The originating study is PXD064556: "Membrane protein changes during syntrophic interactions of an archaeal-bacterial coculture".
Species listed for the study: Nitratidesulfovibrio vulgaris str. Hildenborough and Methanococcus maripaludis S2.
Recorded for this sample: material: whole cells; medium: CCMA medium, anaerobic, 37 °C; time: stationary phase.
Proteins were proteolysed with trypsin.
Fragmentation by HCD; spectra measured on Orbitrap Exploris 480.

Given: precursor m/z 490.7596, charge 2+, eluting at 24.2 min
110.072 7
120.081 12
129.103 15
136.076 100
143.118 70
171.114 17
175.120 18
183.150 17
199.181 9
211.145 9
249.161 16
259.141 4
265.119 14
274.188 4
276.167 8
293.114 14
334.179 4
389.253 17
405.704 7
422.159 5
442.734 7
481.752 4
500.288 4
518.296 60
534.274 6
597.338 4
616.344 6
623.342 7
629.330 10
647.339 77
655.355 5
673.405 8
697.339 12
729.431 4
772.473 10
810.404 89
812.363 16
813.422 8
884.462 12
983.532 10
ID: GLYEEITR, probability 99%
Chemical formula: C43H69N11O15
Matched intensity: 72%
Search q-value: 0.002
Protein's organism: Nitratidesulfovibrio vulgaris
Cleavage: one end was not made by the enzyme
Interpreted peaks:
| m/z | ion |
|---|---|
| 136.076 | imm(Y) |
| 810.404 | y6 |
| 647.339 | y5 |
| 143.118 | a2 |
| 518.296 | y4 |
| 175.120 | y1 |
| 389.253 | y3 |
| 171.114 | b2 |
| 265.119 | int YE-CO |
| 293.114 | int YE |
| 629.330 | y5-H2O |
| 276.167 | y2 |
| 405.704 | y6 2+ |
| 422.159 | int YEE |
| 500.288 | y4-H2O |
| 481.752 | precursor-H2O 2+ |
| 259.141 | y2-NH3 |
| 334.179 | b3 |